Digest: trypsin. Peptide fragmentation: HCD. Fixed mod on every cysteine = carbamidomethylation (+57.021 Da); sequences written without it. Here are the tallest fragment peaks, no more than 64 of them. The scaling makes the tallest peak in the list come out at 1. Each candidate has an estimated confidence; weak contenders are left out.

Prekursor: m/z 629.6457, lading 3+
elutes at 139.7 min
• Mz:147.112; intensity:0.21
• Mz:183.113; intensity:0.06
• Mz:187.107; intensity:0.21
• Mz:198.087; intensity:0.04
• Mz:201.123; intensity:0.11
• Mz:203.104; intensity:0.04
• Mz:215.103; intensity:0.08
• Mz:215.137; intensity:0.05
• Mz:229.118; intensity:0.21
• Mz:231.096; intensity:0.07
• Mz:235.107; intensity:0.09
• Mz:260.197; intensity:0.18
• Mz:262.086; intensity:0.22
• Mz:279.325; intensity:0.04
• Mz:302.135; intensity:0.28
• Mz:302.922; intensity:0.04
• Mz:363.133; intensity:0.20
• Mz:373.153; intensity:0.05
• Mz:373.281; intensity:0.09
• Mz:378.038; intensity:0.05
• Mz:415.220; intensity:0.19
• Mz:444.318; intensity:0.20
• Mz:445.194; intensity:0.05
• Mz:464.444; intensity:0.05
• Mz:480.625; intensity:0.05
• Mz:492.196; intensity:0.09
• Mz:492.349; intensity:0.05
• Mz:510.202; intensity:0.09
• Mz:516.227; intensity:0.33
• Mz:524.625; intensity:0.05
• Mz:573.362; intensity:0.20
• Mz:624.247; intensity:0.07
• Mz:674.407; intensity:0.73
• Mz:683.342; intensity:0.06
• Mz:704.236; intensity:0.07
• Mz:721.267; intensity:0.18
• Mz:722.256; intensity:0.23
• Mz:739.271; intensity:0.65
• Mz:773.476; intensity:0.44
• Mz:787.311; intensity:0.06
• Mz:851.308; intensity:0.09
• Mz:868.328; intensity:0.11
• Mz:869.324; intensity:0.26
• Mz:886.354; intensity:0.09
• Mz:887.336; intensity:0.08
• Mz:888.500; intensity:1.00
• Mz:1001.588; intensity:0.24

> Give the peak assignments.
147.11 is y1 +K | 260.20 is y2 +I | 373.28 is y3 +L | 444.32 is y4 +A | 573.36 is y5 +E | 674.41 is y6 +T | 773.48 is y7 +V | 888.50 is y8 +D | 1001.59 is y9 +I | 262.09 is b2 +M(ox)N | 363.13 is b3 +T | 510.20 is b4 +F | 624.25 is b5 +N | 739.27 is b6 +D | 198.09 is b2-64 | 492.20 is b4-18 | 721.27 is b6-18 | 868.33 is b7-18 | 869.32 is b7-17 | 183.11 is VT-18 internal | 187.11 is DV-28 internal | 201.12 is VT internal | 203.10 is TE-28 internal | 215.10 is DV internal | 229.12 is ID internal | 231.10 is TE internal | 302.14 is TEA internal | 415.22 is TEAL internal | 445.19 is DVTE internal

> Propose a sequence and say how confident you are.
M(ox)NTFNDFIDVTEALIK 99%

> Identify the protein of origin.
Oligopeptidase B (B9G79_03490, A0A1Z3N5E9, Bdellovibrio bacteriovorus), residues 519 to 534.

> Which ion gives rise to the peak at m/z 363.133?
Ion b3 is the peak at m/z 363.133: the first 3 residues (MNT), charge 1+.

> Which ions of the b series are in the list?
b2, b3, b4, b5 and b6.

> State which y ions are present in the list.
y1, y2, y3, y4, y5, y6, y7, y8 and y9.